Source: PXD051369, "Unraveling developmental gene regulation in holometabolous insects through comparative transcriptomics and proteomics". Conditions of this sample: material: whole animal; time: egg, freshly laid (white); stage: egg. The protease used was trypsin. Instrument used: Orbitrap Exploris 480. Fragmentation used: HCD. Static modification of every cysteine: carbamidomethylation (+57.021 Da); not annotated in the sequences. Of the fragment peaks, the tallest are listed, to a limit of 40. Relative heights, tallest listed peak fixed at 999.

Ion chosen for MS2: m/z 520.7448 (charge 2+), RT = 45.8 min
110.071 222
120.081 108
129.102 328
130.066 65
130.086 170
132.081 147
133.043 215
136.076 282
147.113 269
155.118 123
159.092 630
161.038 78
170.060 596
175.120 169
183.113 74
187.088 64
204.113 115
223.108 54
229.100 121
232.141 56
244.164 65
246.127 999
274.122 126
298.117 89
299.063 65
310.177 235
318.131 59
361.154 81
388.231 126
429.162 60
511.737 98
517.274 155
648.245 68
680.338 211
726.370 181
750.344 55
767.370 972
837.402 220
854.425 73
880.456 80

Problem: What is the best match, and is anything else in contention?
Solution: CLSYEVNR 99%

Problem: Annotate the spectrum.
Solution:
mz,ion
175.12,y(1)
388.23,y(3)
517.27,y(4)
680.34,y(5)
767.37,y(6)
880.46,y(7)
274.12,b(2)
361.15,b(3)
750.34,y(6)-NH3
133.04,a(1)
246.13,a(2)
511.74,parent-H2O++
136.08,imm(Y)

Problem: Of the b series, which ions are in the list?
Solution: b2 and b3.

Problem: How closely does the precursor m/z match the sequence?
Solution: Error in ppm: -0.6 (calculated m/z 520.7451).